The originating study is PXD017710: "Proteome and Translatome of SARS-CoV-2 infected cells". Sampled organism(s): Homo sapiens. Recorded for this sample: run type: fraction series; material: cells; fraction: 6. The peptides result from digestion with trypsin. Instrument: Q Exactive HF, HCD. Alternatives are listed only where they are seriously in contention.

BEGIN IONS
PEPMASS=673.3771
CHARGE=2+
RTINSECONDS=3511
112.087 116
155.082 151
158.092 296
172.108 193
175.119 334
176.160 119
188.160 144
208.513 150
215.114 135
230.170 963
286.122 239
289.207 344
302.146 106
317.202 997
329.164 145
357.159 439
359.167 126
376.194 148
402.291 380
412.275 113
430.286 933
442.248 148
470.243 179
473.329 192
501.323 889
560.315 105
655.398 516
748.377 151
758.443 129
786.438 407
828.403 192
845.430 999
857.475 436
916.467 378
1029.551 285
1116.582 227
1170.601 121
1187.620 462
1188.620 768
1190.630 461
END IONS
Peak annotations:
| m/z | ion |
|---|---|
| 175.12 | y1+ +R |
| 376.19 | y4+ +GSG |
| 560.32 | y6+ +AL |
| 748.38 | y8+ +GM |
| 845.43 | y9+ +P |
| 916.47 | y10+ +A |
| 1029.55 | y11+ +L |
| 317.20 | b1+ +(tmt)-S |
| 430.29 | b2+ +L |
| 501.32 | b3+ +A |
| 655.40 | b5+ +PG |
| 786.44 | b6+ +M |
| 857.48 | b7+ +A |
| 158.09 | y1-NH3+ |
| 215.11 | y2-NH3+ |
| 302.15 | y3-NH3+ |
| 359.17 | y4-NH3+ |
| 828.40 | y9-NH3+ |
| 412.28 | b2-H2O+ |
| 289.21 | a1+ |
| 402.29 | a2+ |
| 473.33 | a3+ |
| 758.44 | a6+ |
| 155.08 | internal PG |
| 286.12 | internal PGM |
| 357.16 | internal APGM |
| 470.24 | internal PGMAL |
| 112.09 | imm. R-NH3 |
| 230.17 | tag ion |
Call: (tmt)-SLAPGMALGSGR [99%]
Modified residues: a TMT 6/10/11-plex tag on the N-terminus
Chemical formula: C54[13C]4H101N16[15N]O17S
Matched intensity: 78%
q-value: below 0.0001
Protein: Ladinin-1 (LAD1, O00515)
Position in protein: 242-253
Precursor neutral mass: 1344.740 Da
Residues the ladder does not order: G9-G11